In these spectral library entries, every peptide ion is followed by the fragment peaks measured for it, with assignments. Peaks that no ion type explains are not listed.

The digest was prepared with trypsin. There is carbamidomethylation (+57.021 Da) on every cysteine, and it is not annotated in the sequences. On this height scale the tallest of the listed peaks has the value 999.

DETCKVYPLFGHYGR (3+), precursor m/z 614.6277
136.075   893 <immonium Y>
175.119   207 <y1>
183.150   220 <int PL-CO>
211.144   171 <int PL>
217.082   345 <a2>
232.141   52 <y2>
235.144   232 <int VY-CO>
245.076   316 <b2>
262.086   55 <int TC>
263.138   52 <int VY>
266.634   296 <y4^2>
289.133   132 <int CK>
295.145   193 <y5^2>
368.680   218 <y6^2>
395.205   244 <y3>
473.746   430 <y8^2>
489.251   66 <int TCKV>
497.220   109 <b8^2>
532.257   199 <y4>
555.280   188 <y9^2>
589.284   903 <y5>
668.858   68 <y11^2>
715.312   67 <b6-H2O>
733.326   363 <b6>
736.350   999 <y6>
849.435   260 <y7>
896.373   448 <b7>
946.486   606 <y8>
1106.506   128 <b9>
1109.543   132 <y9>
1208.633   56 <y10>
Conf.: 99%

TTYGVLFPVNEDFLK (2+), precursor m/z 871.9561
120.081   251 <immonium F>
129.103   221 <y1-H2O>
130.087   114 <y1-NH3>
136.076   507 <immonium Y>
147.113   113 <y1>
157.097   53 <int GV>
169.133   50 <int PV-CO>
175.107   65 <a2>
185.092   110 <b2-H2O>
197.128   58 <int PV>
203.103   115 <b2>
221.092   94 <int YG>
244.092   53 <int NE>
260.196   53 <y2>
265.118   53 <int TY>
270.182   62 <int GVL>
304.129   49 <int TYG-H2O>
320.161   172 <int YGV>
322.140   62 <int TYG>
348.158   98 <b3-H2O>
405.176   97 <b4-H2O>
407.266   54 <y3>
423.187   180 <b4>
440.214   60 <int PVNE>
481.247   61 <y8^2>
504.243   133 <b5-H2O>
555.238   99 <int PVNED>
617.328   68 <b6-H2O>
765.381   130 <y6>
864.435   60 <y7>
944.483   72 <y8-NH3>
961.500   999 <y8>
1108.570   549 <y9>
1221.655   442 <y10>
1320.707   53 <y11>
1377.746   130 <y12>
Conf.: 99%

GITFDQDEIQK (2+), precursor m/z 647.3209
101.071   145 <immonium Q>
102.055   120 <immonium E>
120.081   505 <immonium F>
129.102   984 <y1-H2O>
130.086   243 <y1-NH3>
143.118   999 <a2>
147.113   480 <y1>
171.113   502 <b2>
254.150   231 <b3-H2O>
258.145   155 <y2-NH3>
272.159   236 <b3>
275.171   165 <y2>
364.150   99 <int TFD>
388.255   108 <y3>
517.296   113 <y4>
632.318   107 <y5>
638.320   96 <p-H2O^2>
760.381   194 <y6>
875.410   564 <y7>
1022.476   289 <y8>
1123.531   260 <y9>
Conf.: 99%

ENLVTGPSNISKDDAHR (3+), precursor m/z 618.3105
173.128   49 <int VT-CO>
175.119   160 <y1>
185.165   73 <int LV-CO>
201.123   74 <int VT>
213.159   78 <int LV>
226.082   154 <b2-H2O>
244.092   367 <b2>
312.178   45 <y2>
339.167   269 <b3-H2O>
357.176   208 <b3>
383.214   134 <y3>
498.242   71 <y4>
613.266   62 <y5>
620.306   236 <y11^2>
640.308   89 <y12-NH3^2>
648.818   445 <y12^2>
690.334   91 <y13-H2O^2>
690.833   139 <y13-NH3^2>
699.341   999 <y13^2>
741.361   82 <y6>
748.875   305 <y14^2>
805.421   98 <y15^2>
828.398   265 <y7>
941.489   44 <y8>
1055.517   55 <y9>
Conf.: 99%